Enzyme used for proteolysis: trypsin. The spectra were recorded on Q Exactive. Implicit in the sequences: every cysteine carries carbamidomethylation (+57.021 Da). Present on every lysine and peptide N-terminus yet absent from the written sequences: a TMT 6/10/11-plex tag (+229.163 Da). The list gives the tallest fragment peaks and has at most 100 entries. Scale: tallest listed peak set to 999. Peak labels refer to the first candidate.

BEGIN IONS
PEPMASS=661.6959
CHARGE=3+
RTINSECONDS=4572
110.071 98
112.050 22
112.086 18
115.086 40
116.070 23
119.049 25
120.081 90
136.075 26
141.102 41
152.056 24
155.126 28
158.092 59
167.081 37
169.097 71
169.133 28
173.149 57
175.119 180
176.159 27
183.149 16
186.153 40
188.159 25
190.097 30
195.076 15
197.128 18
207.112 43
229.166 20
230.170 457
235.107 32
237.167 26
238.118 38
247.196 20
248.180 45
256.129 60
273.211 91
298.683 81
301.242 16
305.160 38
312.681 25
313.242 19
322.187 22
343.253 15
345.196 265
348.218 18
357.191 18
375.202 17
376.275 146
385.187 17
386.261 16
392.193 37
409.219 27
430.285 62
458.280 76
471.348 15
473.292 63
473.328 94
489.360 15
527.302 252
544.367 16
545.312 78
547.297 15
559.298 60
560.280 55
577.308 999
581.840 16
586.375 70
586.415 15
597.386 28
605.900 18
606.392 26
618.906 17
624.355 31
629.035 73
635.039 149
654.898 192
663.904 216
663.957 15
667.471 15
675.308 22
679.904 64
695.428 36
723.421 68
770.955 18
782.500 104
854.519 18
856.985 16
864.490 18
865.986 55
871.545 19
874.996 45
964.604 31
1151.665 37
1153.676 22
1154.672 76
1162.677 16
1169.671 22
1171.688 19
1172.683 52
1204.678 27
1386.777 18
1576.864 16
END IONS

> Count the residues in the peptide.
13 residues long.

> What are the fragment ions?
175.119 [y1], 322.187 [y2], 409.219 [y3], 577.308 [y5], 1162.677 [y8], 581.840 [y8++], 679.904 [y10++], 345.196 [b1], 458.280 [b2], 158.092 [y1-NH3], 305.160 [y2-NH3], 392.193 [y3-NH3], 559.298 [y5-H2O], 560.280 [y5-NH3], 675.308 [y6-NH3], 770.955 [y12-H3PO4++], 527.302 [b3-H3PO4], 624.355 [b4-H3PO4], 723.421 [b5-H3PO4], 597.386 [b7-H3PO4++], 654.898 [b8-H3PO4++], 430.285 [a2], 629.035 [p-H3PO4+++], 141.102 [PA-CO internal], 169.097 [PA internal], 169.133 [PV-CO internal], 197.128 [PV internal], 207.112 [SF-CO internal], 235.107 [SF internal], 238.118 [PAS-H2O internal], 256.129 [PAS internal], 471.348 [LK internal], 473.292 [KD internal], 586.375 [LKD internal], 667.471 [PVLK internal], 782.500 [PVLKD internal], 112.086 [immonium R-NH3], 120.081 [immonium F], 230.170 [tag ion]

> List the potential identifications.
DIS(+79.97)PVLKDPASFR - 99%

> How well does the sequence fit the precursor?
Theoretical m/z = 661.6954, thus error = +0.8 ppm.

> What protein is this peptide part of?
Adenine phosphoribosyltransferase (APRT, P07741), residues 28 to 40.

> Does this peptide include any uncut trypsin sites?
The number of missed sites is 1: after K7.